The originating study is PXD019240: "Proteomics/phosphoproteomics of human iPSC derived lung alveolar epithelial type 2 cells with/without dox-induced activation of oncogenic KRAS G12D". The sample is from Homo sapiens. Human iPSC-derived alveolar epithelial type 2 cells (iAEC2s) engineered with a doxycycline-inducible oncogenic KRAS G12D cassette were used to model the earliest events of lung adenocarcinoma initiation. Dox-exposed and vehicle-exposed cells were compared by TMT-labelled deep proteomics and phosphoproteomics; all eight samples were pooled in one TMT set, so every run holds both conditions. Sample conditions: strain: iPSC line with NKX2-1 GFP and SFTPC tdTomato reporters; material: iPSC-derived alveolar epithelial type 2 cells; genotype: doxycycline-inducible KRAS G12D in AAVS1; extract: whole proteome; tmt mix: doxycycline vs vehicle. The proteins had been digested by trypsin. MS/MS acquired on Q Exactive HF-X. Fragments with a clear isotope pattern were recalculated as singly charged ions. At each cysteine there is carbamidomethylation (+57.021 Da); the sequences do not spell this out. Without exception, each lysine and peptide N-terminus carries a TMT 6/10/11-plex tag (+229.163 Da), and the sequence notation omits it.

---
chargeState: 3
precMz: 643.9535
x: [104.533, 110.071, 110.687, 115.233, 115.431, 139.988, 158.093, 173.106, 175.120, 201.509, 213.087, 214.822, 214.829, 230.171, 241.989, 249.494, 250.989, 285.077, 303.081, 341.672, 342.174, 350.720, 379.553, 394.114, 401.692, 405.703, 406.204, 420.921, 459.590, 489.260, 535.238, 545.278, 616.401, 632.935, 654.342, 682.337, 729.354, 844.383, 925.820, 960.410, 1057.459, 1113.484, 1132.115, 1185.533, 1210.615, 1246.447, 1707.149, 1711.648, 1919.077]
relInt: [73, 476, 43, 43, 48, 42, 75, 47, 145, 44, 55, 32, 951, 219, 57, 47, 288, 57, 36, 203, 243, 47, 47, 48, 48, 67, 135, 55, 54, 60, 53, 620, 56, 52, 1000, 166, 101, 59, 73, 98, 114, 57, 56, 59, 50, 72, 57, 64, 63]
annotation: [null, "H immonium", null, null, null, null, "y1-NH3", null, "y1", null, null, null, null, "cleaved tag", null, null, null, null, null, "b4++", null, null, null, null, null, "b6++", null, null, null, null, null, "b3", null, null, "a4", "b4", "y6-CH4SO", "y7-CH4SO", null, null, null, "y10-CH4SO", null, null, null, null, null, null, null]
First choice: EEGHAGPDDNEEVM[Oxidation]R
Est. probability: 90%
Elemental formula: C74[13C]4H121N22[15N]O32S | Monoisotopic mass: 1928.8373 Da | Precursor error: +0.7 ppm | Matched intensity: 48% | Backbone bonds with an ion: 4 of 14 | Protein match: General transcription factor IIE subunit 1 (GTF2E1, P29083) | Location: 309-323 | Measured neutral mass: 1928.839 Da | Residues the ladder does not order: E1-G3, A5-G6, P7-M14